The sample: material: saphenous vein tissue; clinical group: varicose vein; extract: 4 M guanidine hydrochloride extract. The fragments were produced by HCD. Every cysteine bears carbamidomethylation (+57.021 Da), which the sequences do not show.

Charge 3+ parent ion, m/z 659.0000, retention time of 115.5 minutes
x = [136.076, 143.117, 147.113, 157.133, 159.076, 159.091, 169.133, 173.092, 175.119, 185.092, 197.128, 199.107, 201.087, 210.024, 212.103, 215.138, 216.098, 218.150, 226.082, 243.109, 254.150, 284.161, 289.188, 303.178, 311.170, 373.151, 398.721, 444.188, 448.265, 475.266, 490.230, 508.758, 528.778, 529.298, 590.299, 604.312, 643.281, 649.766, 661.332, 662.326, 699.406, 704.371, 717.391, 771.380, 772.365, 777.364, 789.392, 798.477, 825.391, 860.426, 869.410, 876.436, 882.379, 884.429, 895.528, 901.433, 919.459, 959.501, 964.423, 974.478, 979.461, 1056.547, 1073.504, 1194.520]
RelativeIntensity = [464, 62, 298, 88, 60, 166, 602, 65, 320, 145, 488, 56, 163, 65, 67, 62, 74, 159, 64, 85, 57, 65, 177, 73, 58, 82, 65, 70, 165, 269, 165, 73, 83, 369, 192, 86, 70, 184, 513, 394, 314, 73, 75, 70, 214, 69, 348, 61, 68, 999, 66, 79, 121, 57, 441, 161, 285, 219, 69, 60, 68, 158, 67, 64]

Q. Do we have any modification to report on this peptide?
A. Yes. Modification entry: deamidation on N7.

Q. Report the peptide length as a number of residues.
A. 18 amino acid residues.

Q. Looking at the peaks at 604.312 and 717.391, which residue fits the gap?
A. The two peaks differ by 113.079; this matches leucine or isoleucine (L/I), residue mass 113.084.

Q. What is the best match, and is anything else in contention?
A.
* VDKNFIN(+0.98)SPVAQADWAAK, almost certain

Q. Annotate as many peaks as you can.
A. 147.113 y1; 218.150 y2; 289.188 y3; 475.266 y4; 590.299 y5; 661.332 y6; 789.392 y7; 860.426 y8; 959.501 y9; 1056.547 y10; 528.778 y10++; 604.312 b5; 717.391 b6; 919.459 b8; 508.758 b9++; 771.380 y7-H2O; 772.365 y7-NH3; 901.433 b8-H2O; 169.133 PV-CO internal; 185.092 SP internal; 197.128 PV internal; 284.161 SPV internal; 373.151 ADW internal; 444.188 ADWA internal; 490.230 NFIN(+0.98) internal; 159.091 immonium W

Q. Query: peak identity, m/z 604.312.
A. At m/z 604.312 the ion is b5, which denotes the first 5 residues (VDKNF), charge 1+.

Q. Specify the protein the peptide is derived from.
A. Myosin-11 (MYH11, P35749), residues 16 to 33.

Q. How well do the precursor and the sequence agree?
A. A theoretical m/z of 659.0022 puts the error at -3.3 ppm.

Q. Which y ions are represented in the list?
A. y1, y2, y3, y4, y5, y6, y7, y8, y9 and y10.